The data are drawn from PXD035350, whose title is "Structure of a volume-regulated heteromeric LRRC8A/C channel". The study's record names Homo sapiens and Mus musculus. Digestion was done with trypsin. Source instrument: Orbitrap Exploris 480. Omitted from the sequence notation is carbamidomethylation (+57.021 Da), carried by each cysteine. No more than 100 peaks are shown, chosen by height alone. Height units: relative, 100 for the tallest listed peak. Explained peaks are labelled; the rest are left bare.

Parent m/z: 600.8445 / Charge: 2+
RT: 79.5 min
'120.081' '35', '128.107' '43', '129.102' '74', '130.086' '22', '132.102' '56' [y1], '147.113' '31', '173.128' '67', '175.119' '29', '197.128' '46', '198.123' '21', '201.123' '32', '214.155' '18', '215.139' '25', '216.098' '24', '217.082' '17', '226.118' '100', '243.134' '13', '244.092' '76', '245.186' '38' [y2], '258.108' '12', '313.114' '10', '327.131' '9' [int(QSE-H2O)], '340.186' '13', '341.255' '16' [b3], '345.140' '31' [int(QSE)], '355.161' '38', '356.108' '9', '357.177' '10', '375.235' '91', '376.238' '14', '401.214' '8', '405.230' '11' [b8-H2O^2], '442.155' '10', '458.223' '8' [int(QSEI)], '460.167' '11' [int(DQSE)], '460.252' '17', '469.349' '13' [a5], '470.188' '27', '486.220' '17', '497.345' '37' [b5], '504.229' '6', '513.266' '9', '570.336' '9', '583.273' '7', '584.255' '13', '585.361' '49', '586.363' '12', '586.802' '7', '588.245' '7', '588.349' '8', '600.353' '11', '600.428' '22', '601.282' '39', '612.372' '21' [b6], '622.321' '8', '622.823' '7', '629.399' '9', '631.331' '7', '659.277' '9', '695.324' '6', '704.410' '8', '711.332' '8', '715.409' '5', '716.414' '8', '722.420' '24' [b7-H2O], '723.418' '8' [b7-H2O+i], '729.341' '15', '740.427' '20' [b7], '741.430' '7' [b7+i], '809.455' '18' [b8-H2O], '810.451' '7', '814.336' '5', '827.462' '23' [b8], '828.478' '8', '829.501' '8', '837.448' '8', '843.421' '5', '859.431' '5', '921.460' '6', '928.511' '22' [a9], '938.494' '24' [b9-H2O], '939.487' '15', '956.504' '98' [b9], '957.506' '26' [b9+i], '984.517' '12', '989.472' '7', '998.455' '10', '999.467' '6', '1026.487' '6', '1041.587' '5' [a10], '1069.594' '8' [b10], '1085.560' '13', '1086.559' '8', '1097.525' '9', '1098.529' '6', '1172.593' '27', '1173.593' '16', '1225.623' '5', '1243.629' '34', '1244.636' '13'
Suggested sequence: KVLGVDQSEIL
Estimated probability: 99%
Formula: C53H93N13O18 | Calculated mass: 1199.6762 Da | Precursor mass error: -1.4 ppm | Explained intensity: 27% | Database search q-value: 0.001 | Observed mass: 1199.674 Da